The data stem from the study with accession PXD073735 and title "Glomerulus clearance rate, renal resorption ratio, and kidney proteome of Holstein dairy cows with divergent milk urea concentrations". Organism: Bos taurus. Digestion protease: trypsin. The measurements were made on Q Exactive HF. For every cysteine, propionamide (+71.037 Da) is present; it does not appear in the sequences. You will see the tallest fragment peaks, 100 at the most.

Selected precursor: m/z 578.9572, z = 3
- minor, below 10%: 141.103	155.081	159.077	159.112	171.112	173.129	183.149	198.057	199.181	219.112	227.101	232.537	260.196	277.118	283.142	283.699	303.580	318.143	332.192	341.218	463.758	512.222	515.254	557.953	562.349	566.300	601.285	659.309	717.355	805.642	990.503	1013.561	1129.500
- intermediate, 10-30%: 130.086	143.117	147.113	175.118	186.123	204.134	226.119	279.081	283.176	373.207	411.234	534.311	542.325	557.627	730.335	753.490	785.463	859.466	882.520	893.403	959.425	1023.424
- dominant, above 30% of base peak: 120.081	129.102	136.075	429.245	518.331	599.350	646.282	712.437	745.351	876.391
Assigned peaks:
147.113,y1
204.134,y2
332.192,y4
429.245,y5
542.325,y6
599.350,y7
712.437,y8
859.466,y9
990.503,y10
646.282,b5
745.351,b6
876.391,b7
1023.424,b8
512.222,b8(2+)
129.102,y1-18
130.086,y1-17
186.123,y2-18
226.119,b2-18
227.101,b2-17
959.425,b8-64
717.355,a6
557.627,prec-64(3+)
143.117,int IG-28
155.081,int PG
171.112,int IG
279.081,int MM[Oxidation]
Suggested sequence: KDCEVVMM[Oxidation]IGLPGAGK
Conf.: 99%
Calculated mass: 1733.8514 Da
Precursor error: -1.0 ppm
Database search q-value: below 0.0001
Species: Bos taurus
Neutral mass: 1733.850 Da